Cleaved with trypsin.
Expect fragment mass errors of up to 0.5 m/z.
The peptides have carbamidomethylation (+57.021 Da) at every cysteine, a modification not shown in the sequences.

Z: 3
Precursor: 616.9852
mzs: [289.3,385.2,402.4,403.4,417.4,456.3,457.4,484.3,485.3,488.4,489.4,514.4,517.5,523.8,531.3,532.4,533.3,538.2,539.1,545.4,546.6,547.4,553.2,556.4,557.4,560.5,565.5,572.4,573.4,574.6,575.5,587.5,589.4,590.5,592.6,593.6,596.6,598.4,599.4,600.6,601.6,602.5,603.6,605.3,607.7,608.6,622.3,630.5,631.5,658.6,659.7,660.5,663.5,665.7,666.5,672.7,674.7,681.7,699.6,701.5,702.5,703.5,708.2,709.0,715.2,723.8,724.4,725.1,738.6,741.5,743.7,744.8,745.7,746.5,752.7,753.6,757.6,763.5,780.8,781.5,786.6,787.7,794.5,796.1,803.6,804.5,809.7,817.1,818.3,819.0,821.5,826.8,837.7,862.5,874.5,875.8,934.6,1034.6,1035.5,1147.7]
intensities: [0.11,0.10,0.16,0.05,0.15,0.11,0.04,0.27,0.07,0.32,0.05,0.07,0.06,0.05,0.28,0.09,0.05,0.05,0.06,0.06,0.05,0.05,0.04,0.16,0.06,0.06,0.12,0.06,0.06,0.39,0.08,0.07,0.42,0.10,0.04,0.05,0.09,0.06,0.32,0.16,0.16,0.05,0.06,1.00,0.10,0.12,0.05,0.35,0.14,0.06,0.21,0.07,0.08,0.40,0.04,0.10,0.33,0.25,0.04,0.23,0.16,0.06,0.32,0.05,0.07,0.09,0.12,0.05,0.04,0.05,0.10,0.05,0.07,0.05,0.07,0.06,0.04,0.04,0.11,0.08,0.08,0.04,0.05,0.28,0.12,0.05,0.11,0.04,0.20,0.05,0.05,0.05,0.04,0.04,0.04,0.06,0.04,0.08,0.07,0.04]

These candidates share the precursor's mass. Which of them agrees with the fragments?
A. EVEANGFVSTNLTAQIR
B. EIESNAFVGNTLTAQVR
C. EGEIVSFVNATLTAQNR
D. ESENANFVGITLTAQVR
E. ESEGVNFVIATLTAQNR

E = ESEGVNFVIATLTAQNR. Per candidate, the matched b and y ions number 4 for A, 5 for B, 9 for C, 7 for D and 16 for E.

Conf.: very strong
Peak identities: 289.3 -> y2, 385.2 -> b4-H2O, 402.4 -> y7 2+, 417.4 -> y3, 484.3 -> b5-H2O, 485.3 -> b5-H2O 13C, 488.4 -> y4, 489.4 -> y4 13C, 565.5 -> b11-H2O 2+, 574.6 -> b11 2+, 589.4 -> y5, 590.5 -> y5 13C, 598.4 -> b6-H2O, 599.4 -> b6-NH3, 608.6 -> y11-H2O 2+, 665.7 -> y12-H2O 2+, 672.7 -> b13-H2O 2+, 674.7 -> y12 2+, 681.7 -> b13 2+, 708.2 -> b14-H2O 2+, 723.8 -> y13 2+, 743.7 -> y14-H2O 2+, 752.7 -> y14 2+, 763.5 -> b7, 803.6 -> y7, 804.5 -> y7 13C, 817.1 -> y15 2+, 862.5 -> b8, 874.5 -> y8, 1147.7 -> b11